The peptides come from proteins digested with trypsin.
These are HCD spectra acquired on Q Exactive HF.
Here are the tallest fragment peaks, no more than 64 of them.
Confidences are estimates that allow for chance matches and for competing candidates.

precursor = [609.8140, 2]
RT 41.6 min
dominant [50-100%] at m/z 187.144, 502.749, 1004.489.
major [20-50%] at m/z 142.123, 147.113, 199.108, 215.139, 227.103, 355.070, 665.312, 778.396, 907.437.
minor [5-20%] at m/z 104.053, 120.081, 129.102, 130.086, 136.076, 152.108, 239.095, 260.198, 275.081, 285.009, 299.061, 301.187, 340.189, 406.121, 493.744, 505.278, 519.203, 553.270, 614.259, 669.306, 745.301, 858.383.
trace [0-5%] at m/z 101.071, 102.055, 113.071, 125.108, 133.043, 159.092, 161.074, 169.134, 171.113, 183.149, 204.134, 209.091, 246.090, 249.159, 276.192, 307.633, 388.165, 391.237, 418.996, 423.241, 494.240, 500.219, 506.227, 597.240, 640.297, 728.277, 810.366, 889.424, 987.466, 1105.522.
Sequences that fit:
1) ITPELC(+57.02)NMLK (high)
Mods: carbamidomethylation on C6 | Calculated monoisotopic mass: 1217.6148 Da | Mass error: -1.1 ppm | Intensity explained: 78% | Backbone bonds with an ion: 9 of 9 | Measured neutral mass: 1217.613 Da | Residues the ladder does not order: none
Assigned peaks:
  502.749 y8++
  187.144 a2
  1004.489 y8
  778.396 y6
  227.103 internal PE
  199.108 internal TP
  907.437 y7
  215.139 b2
  147.113 y1
  665.312 y5
  130.086 y1-NH3
  745.301 internal PELC(+57.02)NM
  129.102 y1-H2O
  614.259 internal PELC(+57.02)N
  505.278 y4
  406.121 internal C(+57.02)NM
  260.198 y2
  340.189 internal PEL
  104.053 Imm-M
  553.270 y9++
  519.203 internal LC(+57.02)NM
  493.744 y8-H2O++
  275.081 internal C(+57.02)N
  889.424 y7-H2O
  500.219 internal PELC(+57.02)
  987.466 y8-NH3
  171.113 internal TP-CO
  246.090 internal NM
  102.055 Imm-E
  209.091 internal PE-H2O
  494.240 y8-NH3++
  391.237 y3
  388.165 internal LC(+57.02)N
  133.043 Imm-C(cam)